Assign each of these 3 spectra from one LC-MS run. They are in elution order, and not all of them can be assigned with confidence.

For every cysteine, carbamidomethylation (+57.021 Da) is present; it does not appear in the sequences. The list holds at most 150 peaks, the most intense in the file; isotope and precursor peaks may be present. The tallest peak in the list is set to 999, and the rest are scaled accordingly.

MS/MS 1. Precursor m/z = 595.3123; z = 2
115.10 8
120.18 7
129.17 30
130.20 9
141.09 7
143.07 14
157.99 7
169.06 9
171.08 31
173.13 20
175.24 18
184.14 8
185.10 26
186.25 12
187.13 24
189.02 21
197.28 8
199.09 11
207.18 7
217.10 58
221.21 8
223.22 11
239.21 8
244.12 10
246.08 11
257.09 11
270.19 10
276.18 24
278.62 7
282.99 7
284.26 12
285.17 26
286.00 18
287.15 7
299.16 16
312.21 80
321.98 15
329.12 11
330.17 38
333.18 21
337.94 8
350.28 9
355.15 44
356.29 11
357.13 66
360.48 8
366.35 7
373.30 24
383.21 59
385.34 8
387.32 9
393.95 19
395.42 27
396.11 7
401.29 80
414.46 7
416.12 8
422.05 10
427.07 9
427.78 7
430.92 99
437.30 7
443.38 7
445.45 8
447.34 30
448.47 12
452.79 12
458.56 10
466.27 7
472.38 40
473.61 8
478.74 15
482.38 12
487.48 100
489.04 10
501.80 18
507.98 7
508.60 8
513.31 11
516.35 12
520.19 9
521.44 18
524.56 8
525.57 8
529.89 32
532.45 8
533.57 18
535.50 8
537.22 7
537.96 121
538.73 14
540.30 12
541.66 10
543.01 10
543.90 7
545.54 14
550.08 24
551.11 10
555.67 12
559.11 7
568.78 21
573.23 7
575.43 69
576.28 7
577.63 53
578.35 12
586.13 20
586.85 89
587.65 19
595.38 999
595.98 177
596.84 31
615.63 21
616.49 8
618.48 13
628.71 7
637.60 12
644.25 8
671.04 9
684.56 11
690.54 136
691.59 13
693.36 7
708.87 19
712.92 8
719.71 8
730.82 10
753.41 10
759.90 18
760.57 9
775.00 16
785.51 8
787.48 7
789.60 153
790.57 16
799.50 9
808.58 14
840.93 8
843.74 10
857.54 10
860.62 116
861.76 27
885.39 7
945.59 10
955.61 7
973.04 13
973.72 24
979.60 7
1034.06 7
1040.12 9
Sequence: N[Deamidated]TLAVDKNSAR
Reliability: 99%
Precursor mass error: +0.2 ppm
Share of listed intensity explained: 32%
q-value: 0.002
From protein: DNA-directed RNA polymerase subunit beta (rpoB, A9W8N8)
Ions assigned: y7 = 789.60 | y6 = 690.54 | y10²⁺ = 537.96 | y8 = 860.62 | y9²⁺ = 487.48 | y8²⁺ = 430.92 | b3-H2O = 312.21 | b4 = 401.29 | y5 = 575.43 | b4-H2O = 383.21 | b2 = 217.10 | b3 = 330.17 | y4 = 447.34 | y8 iso1 = 861.76 | y7²⁺ = 395.42 | y9 = 973.72 | a4 = 373.30 | y3 = 333.18 | y1 = 175.24 | y7 iso1 = 790.57 | y6 iso1 = 691.59 | b5-H2O = 482.38 | y4 iso1 = 448.47 | b2-H2O = 199.09 | b8 = 857.54 | y5 iso1 = 576.28 | y9-H2O = 955.61

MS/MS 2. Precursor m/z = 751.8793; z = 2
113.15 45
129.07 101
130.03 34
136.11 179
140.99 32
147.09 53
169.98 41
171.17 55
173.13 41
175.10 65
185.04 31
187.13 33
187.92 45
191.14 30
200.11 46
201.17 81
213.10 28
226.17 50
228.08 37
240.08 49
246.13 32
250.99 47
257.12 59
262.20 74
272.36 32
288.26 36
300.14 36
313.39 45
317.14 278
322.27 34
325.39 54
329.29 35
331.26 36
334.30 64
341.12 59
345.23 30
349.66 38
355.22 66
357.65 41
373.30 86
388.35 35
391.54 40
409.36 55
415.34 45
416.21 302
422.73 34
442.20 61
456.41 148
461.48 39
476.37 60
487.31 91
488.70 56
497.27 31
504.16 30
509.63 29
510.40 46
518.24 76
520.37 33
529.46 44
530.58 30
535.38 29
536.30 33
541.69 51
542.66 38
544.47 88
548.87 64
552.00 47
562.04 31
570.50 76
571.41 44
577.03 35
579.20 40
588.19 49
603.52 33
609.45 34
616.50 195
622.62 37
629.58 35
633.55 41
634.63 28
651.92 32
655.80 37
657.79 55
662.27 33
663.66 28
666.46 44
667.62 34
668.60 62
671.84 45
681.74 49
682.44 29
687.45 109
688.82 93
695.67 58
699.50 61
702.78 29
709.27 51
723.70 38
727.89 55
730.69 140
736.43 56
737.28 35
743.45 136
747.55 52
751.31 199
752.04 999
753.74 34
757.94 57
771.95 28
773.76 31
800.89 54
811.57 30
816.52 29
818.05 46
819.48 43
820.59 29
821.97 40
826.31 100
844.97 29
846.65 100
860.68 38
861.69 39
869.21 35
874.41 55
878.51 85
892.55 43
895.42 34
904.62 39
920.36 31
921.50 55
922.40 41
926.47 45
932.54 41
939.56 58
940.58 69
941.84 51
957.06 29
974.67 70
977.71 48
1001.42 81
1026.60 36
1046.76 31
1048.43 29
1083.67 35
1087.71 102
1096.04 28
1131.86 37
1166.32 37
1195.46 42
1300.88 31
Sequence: [Carbamyl]-SGEVIQVMPKEDK
Reliability: 90%
Precursor mass error: -0.4 ppm
Share of listed intensity explained: 15%
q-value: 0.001
From protein: Large ribosomal subunit protein uL24 (rplX, A9W4S9)
Ions assigned: b4 = 416.21 | b3 = 317.14 | y5 = 616.50 | y9 = 1087.71 | y1-H2O = 129.07 | y7 = 846.65 | y2 = 262.20 | y8 = 974.67 | y1 = 147.09 | y6 = 747.55 | b5 = 529.46 | a4 = 388.35

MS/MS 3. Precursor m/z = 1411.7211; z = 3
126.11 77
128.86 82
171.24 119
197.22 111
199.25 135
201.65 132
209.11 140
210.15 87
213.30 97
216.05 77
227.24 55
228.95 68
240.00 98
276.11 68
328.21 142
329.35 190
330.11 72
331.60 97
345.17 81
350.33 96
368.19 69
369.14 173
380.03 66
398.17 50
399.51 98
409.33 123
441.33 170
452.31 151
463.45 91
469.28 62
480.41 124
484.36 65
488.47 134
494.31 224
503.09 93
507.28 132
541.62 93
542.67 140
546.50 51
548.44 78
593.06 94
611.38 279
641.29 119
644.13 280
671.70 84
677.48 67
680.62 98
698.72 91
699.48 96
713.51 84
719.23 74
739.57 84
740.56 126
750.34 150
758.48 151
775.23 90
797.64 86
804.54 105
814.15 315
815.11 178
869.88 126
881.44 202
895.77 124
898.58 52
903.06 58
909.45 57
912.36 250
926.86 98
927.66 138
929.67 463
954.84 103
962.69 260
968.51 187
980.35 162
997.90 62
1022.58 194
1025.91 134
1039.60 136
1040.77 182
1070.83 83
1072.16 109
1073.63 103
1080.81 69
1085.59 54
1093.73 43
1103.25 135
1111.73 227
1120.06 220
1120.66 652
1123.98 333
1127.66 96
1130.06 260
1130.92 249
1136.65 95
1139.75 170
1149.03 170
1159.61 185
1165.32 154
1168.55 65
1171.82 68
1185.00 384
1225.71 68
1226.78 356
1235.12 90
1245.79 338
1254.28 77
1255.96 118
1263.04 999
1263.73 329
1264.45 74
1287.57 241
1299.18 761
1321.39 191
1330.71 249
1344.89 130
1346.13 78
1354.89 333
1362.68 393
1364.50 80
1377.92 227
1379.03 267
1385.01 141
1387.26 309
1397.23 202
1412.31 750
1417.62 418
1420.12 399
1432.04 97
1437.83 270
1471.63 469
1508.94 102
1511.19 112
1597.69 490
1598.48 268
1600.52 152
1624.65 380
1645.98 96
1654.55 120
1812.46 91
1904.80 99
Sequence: VAPETLWELGAEVISIGVEPDGFN[Deamidated]INHDVGSTAPETLVQK
Reliability: 40%
Competing matches: VAPETLWELGAEVISIGVEPDGFNIN[Deamidated]HDVGSTAPETLVQK, 35%; VAPETLWELGAEVISIGVEPDGFNINHDVGSTAPETLVQK selected as M+1, 10%; something else, 15%
From protein: Phosphoglucosamine mutase (glmM, A9W9G7)
Ions assigned (best match): y24²⁺ or b24²⁺ = 1263.04 | y21²⁺ = 1120.66 | y31²⁺ = 1597.69 | y27²⁺ = 1420.12 | y22²⁺ = 1185.00 | b31²⁺ = 1624.65 | y7 = 814.15 | b6 = 611.38 | y39³⁺ = 1379.03 | y9-H2O = 968.51 | y7 iso1 = 815.11 | b9 = 1039.60 | y13 = 1344.89 | y32²⁺ = 1654.55 | b2 = 171.24 | y20²⁺ = 1072.16 | y10 = 1073.63 | b14 = 1508.94 | y6-H2O = 699.48 | y23-H2O²⁺ = 1225.71 | y4-H2O = 469.28 | a8 = 898.58

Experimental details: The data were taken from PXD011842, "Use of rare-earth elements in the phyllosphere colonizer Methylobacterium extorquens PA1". Material from Methylorubrum extorquens PA1 was analysed. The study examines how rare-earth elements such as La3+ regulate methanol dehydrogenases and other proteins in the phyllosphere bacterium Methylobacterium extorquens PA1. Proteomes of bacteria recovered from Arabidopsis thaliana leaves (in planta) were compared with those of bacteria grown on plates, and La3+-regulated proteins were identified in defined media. The sample: strain: PA1; material: bacterial cells. Proteolysis was carried out with trypsin. Setup: Orbitrap Fusion, HCD. Expect fragment mass errors of up to 0.5 m/z.